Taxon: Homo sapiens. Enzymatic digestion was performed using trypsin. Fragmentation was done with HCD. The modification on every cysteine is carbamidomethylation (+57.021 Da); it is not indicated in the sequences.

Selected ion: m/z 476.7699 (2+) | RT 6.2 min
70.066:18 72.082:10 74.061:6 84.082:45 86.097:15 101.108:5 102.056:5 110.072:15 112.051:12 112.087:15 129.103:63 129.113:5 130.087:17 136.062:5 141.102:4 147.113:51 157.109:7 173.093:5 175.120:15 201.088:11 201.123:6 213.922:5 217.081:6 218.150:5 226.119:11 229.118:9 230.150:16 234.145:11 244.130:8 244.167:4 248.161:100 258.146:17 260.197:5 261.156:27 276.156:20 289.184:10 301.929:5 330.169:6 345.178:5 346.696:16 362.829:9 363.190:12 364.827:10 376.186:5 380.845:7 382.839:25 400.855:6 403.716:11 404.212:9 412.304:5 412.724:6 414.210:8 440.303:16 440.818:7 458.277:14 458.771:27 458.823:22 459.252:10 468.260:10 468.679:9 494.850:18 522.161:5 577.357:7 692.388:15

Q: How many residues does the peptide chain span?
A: It has 8 residues.

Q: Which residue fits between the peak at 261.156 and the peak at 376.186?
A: The residue mass of aspartate (D) is 115.027, which matches the gap of 115.030.

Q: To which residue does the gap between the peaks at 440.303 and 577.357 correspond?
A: Observed difference: 137.054. Matching residue: histidine (H). Residue mass: 137.059.

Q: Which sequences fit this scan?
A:
1. RAIVHDNK (probable, 95%)

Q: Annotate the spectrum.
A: 129.103 y1-H2O | 147.113 y1 | 84.082 imm(K-NH3) | 261.156 y2 | 130.087 y1-NH3 | 346.696 b6^2+ | 440.303 b4 | 110.072 imm(H) | 86.097 imm(L/I) | 692.388 b6 | 112.087 imm(R-NH3) | 403.716 b7^2+ | 72.082 imm(V) | 468.260 precursor-NH3^2+ | 289.184 b5^2+ | 244.130 y2-NH3 | 577.357 b5 | 412.304 a4 | 376.186 y3 | 129.113 a1 | 101.108 imm(K)

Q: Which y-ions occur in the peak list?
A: y1, y2 and y3.

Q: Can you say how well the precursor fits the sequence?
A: The calculated m/z equals 476.7698; accordingly, the error equals +0.2 ppm.

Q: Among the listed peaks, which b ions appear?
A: b4, b5, b6 and b7.

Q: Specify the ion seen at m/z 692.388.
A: m/z 692.388 corresponds to b6, i.e. the first 6 residues (RAIVHD), charge 1+.